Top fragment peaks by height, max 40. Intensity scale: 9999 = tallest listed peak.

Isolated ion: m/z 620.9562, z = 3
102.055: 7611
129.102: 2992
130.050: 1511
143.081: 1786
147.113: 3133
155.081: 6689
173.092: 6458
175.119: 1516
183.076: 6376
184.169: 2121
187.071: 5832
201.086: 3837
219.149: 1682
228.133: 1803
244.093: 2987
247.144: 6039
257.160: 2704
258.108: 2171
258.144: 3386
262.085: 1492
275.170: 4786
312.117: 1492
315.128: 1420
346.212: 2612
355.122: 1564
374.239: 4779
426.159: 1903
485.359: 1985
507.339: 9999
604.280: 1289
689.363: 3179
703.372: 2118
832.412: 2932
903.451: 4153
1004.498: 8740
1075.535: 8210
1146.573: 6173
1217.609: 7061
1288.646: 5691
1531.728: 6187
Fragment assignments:
- y1, 147.11
- y6, 703.37
- y7, 832.41
- y8, 903.45
- y9, 1004.50
- y10, 1075.54
- y11, 1146.57
- y12, 1217.61
- y13, 1288.65
- y16, 1531.73
- b2, 201.09
- y1-H2O, 129.10
- y4-NH3²⁺, 258.14
- b2-H2O, 183.08
- b3-H2O, 312.12
- b5-H2O, 426.16
- a1, 102.06
- a2, 173.09
- int AA, 143.08
- int EG, 187.07
- int EN, 244.09
- int QK, 257.16
- int EQ, 258.11
- int AEN, 315.13
Top candidate: EAEGGEAAAATAENGEQKK [confident, 99%]
Calculated mass: 1859.8497 Da
Intensity explained: 67%
Bond coverage: 11 of 18
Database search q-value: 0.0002
Precursor neutral mass: 1859.847 Da

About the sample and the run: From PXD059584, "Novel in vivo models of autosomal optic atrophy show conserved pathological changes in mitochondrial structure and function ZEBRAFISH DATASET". Material from Danio rerio was analysed. Sample conditions: material: larval heads. The peptides result from digestion with trypsin. Which instrument? Q Exactive. Multiply charged fragments may be listed at their singly charged m/z, since the data were charge-deconvoluted.